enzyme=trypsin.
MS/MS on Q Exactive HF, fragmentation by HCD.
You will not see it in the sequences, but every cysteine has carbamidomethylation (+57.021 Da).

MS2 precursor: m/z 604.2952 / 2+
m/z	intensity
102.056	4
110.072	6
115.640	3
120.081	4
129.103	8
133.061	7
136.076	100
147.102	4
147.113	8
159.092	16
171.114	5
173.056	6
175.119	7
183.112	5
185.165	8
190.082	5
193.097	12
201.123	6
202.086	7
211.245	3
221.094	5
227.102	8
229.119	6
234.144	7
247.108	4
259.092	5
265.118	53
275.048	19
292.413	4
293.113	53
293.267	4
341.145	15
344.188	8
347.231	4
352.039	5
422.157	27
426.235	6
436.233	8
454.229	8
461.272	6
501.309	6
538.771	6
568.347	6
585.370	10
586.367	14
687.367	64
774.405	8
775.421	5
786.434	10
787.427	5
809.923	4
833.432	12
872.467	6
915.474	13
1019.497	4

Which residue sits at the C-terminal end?
Lysine (K).

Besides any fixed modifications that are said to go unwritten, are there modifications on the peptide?
No.

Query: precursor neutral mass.
It comes to 1206.576 Da, via (m/z − 1.00728) × 2.

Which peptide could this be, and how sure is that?
YEEVPENISK
Match probability: 0.99
Other contenders: none

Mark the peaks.
Y immonium 136.076
y(6) 687.367
a(2) 265.118
b(2) 293.113
b(3) 422.157
int. PEN 341.145
y(8) 915.474
y(7) 786.434
y(1) 147.113
int. PENI 454.229
y(6)^2+ 344.188
int. PE 227.102
y(1)-H2O 129.103
y(2) 234.144
int. EV 229.119
y(4) 461.272
int. IS 201.123
int. EE 259.092
int. IS-H2O 183.112
E immonium 102.056
y(3) 347.231